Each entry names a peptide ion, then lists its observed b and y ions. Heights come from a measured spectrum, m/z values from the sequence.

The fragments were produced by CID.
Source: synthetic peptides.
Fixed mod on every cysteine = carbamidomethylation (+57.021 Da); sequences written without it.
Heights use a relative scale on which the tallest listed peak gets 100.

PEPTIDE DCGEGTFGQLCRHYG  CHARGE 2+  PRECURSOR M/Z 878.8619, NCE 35
376.162 5 y3
462.129 5 b4
519.150 2 b5
532.263 9 y4
569.267 7 y9++
619.790 7 y10++
620.198 7 b6
648.301 20 y11++
691.285 14 b12++
692.293 23 y5
712.822 7 y12++
741.333 20 y13++
759.814 30 b13++
767.266 14 b7
805.377 23 y6
821.348 100 y14++
841.346 50 b14++
933.436 5 y7
952.346 5 b9
990.457 16 y8
1137.526 11 y9
1238.573 2 y10
1295.595 7 y11
1381.562 7 b12

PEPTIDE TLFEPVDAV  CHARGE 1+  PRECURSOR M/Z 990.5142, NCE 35
491.250 7 b4
500.271 78 y5
588.303 6 b5
629.314 13 y6
687.371 20 b6
776.383 20 y7
802.398 34 b7
873.435 100 b8
889.467 1 y8

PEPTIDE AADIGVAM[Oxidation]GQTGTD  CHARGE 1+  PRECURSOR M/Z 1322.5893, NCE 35
428.214 2 b5
527.282 8 b6
578.242 10 y6
598.320 9 b7
725.277 54 y7
745.355 42 b8
796.314 85 y8
802.376 9 b9
895.383 15 y9
930.435 92 b10
952.404 91 y10
1031.483 100 b11
1065.488 42 y11
1088.504 19 b12
1180.515 36 y12
1189.552 97 b13
1251.552 4 y13

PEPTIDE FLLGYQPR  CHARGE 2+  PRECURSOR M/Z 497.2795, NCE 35
261.160 44 b2
272.172 8 y2
367.203 16 y6++
374.244 13 b3
400.230 9 y3
423.745 2 y7++
431.265 5 b4
563.294 13 y4
594.329 5 b5
620.315 52 y5
722.387 6 b6
733.399 100 y6
846.483 1 y7

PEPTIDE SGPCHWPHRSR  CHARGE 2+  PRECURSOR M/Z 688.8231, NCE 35
242.114 3 b3
262.151 9 y2
402.144 6 b4
480.201 18 b8++
488.255 12 y7++
539.203 33 b5
555.311 6 y4
558.251 15 b9++
568.270 6 y8++
601.767 36 b10++
616.796 24 y9++
645.307 21 y10++
652.364 76 y5
725.282 100 b6
822.335 15 b7
838.443 9 y6
959.394 18 b8
975.502 6 y7
1115.495 6 b9
1135.533 6 y8
1202.527 15 b10
1232.585 3 y9

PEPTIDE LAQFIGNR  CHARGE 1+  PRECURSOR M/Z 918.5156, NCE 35
289.162 4 y2
313.187 47 b3
346.183 15 y3
459.267 31 y4
460.255 100 b4
573.340 44 b5
606.336 43 y5
630.361 16 b6
734.394 26 y6
744.404 13 b7
805.432 18 y7

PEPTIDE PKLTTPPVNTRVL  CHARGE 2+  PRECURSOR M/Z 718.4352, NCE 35
226.155 5 b2
339.239 8 b3
387.271 1 y3
399.745 1 y7++
440.287 5 b4
448.272 2 y8++
488.319 4 y4
525.303 1 b10++
541.334 32 b5
602.362 4 y5
603.354 8 b11++
605.861 2 y11++
638.387 11 b6
652.888 42 b12++
669.909 7 y12++
701.430 16 y6
798.483 5 y7
834.508 2 b8
895.536 100 y8
948.551 1 b9
996.584 16 y9
1097.631 21 y10
1210.715 18 y11

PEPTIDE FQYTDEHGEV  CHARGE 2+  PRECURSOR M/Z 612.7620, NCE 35
276.134 43 b2
439.198 9 b3
441.209 4 y4
475.199 1 y8++
539.228 5 y9++
540.245 6 b4
554.223 37 b9++
570.252 7 y5
655.272 5 b5
685.279 7 y6
786.326 23 y7
921.374 2 b7
949.390 100 y8
1107.438 2 b9

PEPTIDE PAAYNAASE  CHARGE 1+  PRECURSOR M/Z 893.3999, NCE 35
377.167 2 y4
403.198 17 b4
491.210 27 y5
517.241 26 b5
588.278 58 b6
654.273 20 y6
659.315 100 b7
725.310 16 y7
746.347 49 b8
796.347 2 y8

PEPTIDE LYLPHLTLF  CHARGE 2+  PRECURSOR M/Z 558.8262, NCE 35
166.086 12 y1
277.155 58 b2
279.170 11 y2
364.211 1 y6++
369.221 2 b6++
380.218 3 y3
390.239 23 b3
419.745 6 b7++
420.753 10 y7++
476.287 22 b8++
487.292 4 b4
493.302 12 y4
502.284 5 y8++
624.350 4 b5
630.361 4 y5
727.414 61 y6
737.434 9 b6
838.482 18 b7
840.498 100 y7
951.566 46 b8
1003.561 7 y8